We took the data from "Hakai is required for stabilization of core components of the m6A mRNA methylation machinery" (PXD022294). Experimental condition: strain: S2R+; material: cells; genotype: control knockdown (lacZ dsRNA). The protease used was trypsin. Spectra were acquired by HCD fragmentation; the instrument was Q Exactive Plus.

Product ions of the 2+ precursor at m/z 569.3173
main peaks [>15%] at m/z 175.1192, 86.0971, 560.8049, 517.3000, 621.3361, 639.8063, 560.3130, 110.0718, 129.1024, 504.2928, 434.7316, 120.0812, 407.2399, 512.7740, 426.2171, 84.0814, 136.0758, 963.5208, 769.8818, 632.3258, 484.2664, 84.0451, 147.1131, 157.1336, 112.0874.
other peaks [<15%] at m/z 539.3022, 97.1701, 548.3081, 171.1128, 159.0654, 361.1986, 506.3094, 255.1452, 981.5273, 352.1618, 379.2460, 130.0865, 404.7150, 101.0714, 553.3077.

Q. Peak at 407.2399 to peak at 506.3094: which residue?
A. Delta = 99.0695; match: valine (V) (residue mass 99.0684).

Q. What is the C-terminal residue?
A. R (arginine).

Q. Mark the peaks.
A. y1 +R = 175.1192; y3 +WR = 517.3000; y4 +D = 632.3258; y6(2+) +HV = 434.7316; y7(2+) +V = 484.2664; y8(2+) +G = 512.7740; b2 +IG = 171.1128; b4 +VH = 407.2399; b5 +V = 506.3094; b6 +D = 621.3361; b8 +WR = 963.5208; y6-NH3(2+) = 426.2171; a4 = 379.2460; precursor-H2O(2+) = 560.3130; precursor-NH3(2+) = 560.8049; int HVD = 352.1618; imm(L/I) = 86.0971; imm(H) = 110.0718; imm(R-NH3) = 112.0874

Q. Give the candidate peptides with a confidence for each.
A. IGVHVDWRR [firm]

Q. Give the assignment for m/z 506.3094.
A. m/z 506.3094 corresponds to b5, i.e. the first 5 residues (IGVHV), charge 1+.

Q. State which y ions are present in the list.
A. y1, y3, y4, y6, y7 and y8.